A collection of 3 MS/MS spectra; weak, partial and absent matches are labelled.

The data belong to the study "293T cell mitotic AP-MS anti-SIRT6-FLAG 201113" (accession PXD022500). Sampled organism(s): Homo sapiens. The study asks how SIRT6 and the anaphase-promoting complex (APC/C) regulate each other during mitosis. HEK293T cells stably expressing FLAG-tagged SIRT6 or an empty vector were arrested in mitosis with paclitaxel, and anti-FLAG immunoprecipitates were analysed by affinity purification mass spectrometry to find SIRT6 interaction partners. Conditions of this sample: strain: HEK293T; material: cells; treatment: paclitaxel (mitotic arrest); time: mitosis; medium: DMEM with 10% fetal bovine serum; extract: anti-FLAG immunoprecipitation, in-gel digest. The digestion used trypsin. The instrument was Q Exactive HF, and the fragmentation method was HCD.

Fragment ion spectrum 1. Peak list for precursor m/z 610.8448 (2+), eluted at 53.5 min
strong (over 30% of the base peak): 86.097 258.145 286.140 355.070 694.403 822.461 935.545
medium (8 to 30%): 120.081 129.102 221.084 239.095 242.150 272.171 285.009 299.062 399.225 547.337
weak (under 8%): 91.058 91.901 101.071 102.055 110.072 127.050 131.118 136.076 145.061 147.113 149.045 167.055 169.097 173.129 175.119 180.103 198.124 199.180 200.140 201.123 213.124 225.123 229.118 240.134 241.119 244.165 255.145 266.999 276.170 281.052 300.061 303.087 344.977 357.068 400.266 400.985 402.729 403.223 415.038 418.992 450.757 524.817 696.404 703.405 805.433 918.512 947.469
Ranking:
  [+57.0215]-DLLQFFKPR (0.45)
  D[+57.0215]LLQFFKPR (0.40)
The doubt is over which residue is modified.
Protein's organism: Homo sapiens
Observed mass: 1219.675 Da
Ion assignments (top candidate): imm. L/I = 86.097; imm. Q = 101.071; imm. F = 120.081; a1 = 145.061; y1 = 175.119; LQ internal = 242.150; y2-NH3 = 255.145; a2 = 258.145; y2 = 272.171; FK internal = 276.170; b2 = 286.140; b3 = 399.225; y3 = 400.266; y6-NH3++ = 403.223; y8++ = 524.817; y4 = 547.337; y5 = 694.403; y6-NH3 = 805.433; y6 = 822.461; y7-NH3 = 918.512; y7 = 935.545

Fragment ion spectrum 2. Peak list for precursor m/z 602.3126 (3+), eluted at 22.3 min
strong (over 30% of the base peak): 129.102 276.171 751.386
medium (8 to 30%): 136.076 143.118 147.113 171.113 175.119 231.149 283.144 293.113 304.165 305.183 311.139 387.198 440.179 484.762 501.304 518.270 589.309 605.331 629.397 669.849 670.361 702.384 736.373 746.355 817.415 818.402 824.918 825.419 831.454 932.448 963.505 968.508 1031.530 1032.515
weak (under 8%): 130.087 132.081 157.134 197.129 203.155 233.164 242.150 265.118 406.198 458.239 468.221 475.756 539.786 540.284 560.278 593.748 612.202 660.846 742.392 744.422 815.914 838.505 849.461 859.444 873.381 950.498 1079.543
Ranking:
  [+57.0215]-VFYELQHSDKPVGTK (0.85)
Molecular formula: C82H125N21O25
Matched intensity: 62%
Protein's organism: Homo sapiens
Observed mass: 1803.916 Da
Ion assignments: a1 = 129.102; y1-NH3 = 130.087; imm. Y = 136.076; y1 = 147.113; PV internal = 197.129; y5-H2O++ = 242.150; YE-CO internal = 265.118; a2 = 276.171; FY-CO internal = 283.144; YE internal = 293.113; b2 = 304.165; y3 = 305.183; FY internal = 311.139; YEL internal = 406.198; FYE internal = 440.179; HSDK internal = 468.221; y9-H2O++ = 475.756; y9++ = 484.762; y5 = 501.304; y10-H2O++ = 539.786; y10-NH3++ = 540.284; y11++ = 605.331; y6 = 629.397; y12-H2O++ = 660.846; y12++ = 669.849; y7 = 744.422; y13++ = 751.386; y14-H2O++ = 815.914; y14++ = 824.918; y14++ M+1 = 825.419; y8 = 831.454; y9-H2O = 950.498; y9 = 968.508; y10-NH3 = 1079.543

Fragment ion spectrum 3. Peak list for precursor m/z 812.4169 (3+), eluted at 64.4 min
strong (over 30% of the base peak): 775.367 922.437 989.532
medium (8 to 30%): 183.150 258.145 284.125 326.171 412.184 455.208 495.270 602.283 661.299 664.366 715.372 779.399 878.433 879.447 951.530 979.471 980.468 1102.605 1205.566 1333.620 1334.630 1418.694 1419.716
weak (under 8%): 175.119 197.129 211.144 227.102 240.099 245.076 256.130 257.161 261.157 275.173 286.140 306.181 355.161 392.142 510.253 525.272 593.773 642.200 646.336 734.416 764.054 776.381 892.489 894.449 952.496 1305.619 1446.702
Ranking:
  INDRFEFPE[+57.0215]QLPLDEFLQK (0.90)
Molecular formula: C112H167N27O34
Matched intensity: 68%
Protein's organism: Homo sapiens
Observed mass: 2434.229 Da
Ion assignments: LP-CO internal = 183.150; LP internal = 211.144; DE internal = 245.076; PE[+57.0215]-CO internal = 256.130; y2-H2O = 257.161; y2-NH3 = 258.145; y2 = 275.173; PE[+57.0215] internal = 284.125; PLD internal = 326.171; PE[+57.0215]Q internal = 412.184; y8++ = 495.270; b8++ = 510.253; PE[+57.0215]QL internal = 525.272; PLDEF internal = 602.283; b5 = 646.336; y5 = 664.366; PLDEFL internal = 715.372; b6 = 775.367; y6 = 779.399; y7 = 892.489; a7 = 894.449; b7 = 922.437; y8 = 989.532; y9 = 1102.605; b9 = 1205.566; a10 = 1305.619; b10 = 1333.620; b10 M+1 = 1334.630; b11 = 1446.702